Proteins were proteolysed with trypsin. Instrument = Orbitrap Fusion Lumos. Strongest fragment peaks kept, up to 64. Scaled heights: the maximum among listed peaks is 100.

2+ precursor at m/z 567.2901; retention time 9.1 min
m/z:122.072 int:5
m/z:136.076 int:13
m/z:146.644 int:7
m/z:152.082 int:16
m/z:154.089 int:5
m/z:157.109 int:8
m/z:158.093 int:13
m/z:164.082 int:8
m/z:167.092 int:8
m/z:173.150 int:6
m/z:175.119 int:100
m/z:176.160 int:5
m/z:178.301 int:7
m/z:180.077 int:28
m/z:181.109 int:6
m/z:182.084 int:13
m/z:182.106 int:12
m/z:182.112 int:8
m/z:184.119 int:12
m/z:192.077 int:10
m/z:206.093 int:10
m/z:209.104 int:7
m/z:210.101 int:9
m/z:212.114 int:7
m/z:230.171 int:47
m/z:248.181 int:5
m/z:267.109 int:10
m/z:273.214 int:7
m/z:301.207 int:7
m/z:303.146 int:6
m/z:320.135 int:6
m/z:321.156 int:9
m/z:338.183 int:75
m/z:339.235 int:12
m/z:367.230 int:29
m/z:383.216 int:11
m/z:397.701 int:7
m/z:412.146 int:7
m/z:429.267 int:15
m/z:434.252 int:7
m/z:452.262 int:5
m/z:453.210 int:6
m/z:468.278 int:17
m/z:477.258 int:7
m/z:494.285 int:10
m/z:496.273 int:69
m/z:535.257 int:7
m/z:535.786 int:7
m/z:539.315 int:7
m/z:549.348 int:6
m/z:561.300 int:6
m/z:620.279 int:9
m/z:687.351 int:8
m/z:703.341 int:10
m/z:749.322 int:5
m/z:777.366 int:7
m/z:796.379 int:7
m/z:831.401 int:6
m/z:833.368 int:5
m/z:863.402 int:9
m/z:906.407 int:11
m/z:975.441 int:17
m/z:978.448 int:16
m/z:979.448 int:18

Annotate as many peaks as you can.
175.119 y1+ +R | 833.368 y6+ | 301.207 b1+ +(+229.16)-A | 429.267 b2+ +Q | 703.341 b4+ +C(+57.02)N | 831.401 b5+ +Q | 157.109 y1-H2O+ | 158.093 y1-NH3+ | 273.214 a1+ | 561.300 a3+ | 230.171 intact tag

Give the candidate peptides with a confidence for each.
(+229.16)-AQC(+57.02)NQQR (confidence 98%)

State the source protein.
Agrin (Agrn, A2ASQ1), residues 121 to 127.